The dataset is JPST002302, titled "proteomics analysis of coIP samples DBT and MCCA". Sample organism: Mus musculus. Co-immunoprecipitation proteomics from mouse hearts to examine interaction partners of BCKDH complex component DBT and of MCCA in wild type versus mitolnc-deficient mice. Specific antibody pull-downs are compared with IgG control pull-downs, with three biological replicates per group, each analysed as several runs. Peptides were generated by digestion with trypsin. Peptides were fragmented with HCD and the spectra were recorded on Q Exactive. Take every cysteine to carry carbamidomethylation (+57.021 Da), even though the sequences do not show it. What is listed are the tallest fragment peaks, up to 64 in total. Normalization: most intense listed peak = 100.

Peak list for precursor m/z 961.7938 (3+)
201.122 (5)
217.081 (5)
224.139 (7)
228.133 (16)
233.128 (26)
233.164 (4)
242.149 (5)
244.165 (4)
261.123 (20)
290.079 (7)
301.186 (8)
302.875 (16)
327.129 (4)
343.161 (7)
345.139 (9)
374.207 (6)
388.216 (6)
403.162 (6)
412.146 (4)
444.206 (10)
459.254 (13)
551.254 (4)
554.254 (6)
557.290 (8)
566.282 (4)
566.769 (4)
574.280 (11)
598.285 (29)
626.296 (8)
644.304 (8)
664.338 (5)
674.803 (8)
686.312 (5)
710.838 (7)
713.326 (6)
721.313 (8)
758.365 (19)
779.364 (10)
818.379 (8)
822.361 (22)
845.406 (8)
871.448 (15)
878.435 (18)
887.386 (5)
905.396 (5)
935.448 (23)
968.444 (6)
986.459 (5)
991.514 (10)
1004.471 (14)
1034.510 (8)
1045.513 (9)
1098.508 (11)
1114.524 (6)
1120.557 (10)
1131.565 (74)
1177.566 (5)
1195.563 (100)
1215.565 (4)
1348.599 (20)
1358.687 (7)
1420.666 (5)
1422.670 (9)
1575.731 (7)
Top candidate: (ac)-AKCELSSSVQTDINLPYLTM(ox)DASGPK [90%]; alternatively AK(ac)CELSSSVQTDINLPYLTM(ox)DASGPK [5%]
Monoisotopic mass: 2882.3678 Da
Backbone bonds with an ion: 17 of 25
Protein match: Stress-70 protein, mitochondrial (Hspa9, P38647)
Location: 315-340
Protein's organism: Mus musculus
Measured neutral mass: 2882.360 Da
Order not fixed by the main ion series: A1-K2, C3-L5, T11-D12, I13-N14, P25-K26
What each peak is under the best match: 201.122 (internal-LS) | 217.081 (internal-TD) | 224.139 (b2-H2O) | 228.133 (internal-VQ) | 233.128 (internal-PY-CO) | 242.149 (b2) | 244.165 (y2) | 261.123 (internal-PY) | 290.079 (internal-CE) | 301.186 (y3) | 327.129 (internal-QTD-H2O) | 343.161 (internal-DIN) | 345.139 (internal-QTD) | 374.207 (internal-LPY) | 388.216 (y4) | 403.162 (internal-CEL) | 444.206 (internal-VQTD) | 459.254 (y5) | 566.282 (y11-CH4SO^2) | 566.769 (b10^2) | 574.280 (y6) | 598.285 (y11^2) | 626.296 (b5-H2O) | 644.304 (b5) | 674.803 (b12^2) | 713.326 (b6-H2O) | 721.313 (y7) | 758.365 (y8-CH4SO) | 779.364 (b14-H2O^2) | 822.361 (y8) | 871.448 (y9-CH4SO) | 887.386 (b8-H2O) | 905.396 (b8) | 935.448 (y9) | 986.459 (b9-H2O) | 1004.471 (b9) | 1034.510 (y10-CH4SO) | 1098.508 (y10) | 1114.524 (b10-H2O) | 1131.565 (y11-CH4SO) | 1195.563 (y11) | 1215.565 (b11-H2O) | 1348.599 (b12) | 1358.687 (y13-CH4SO) | 1575.731 (b14)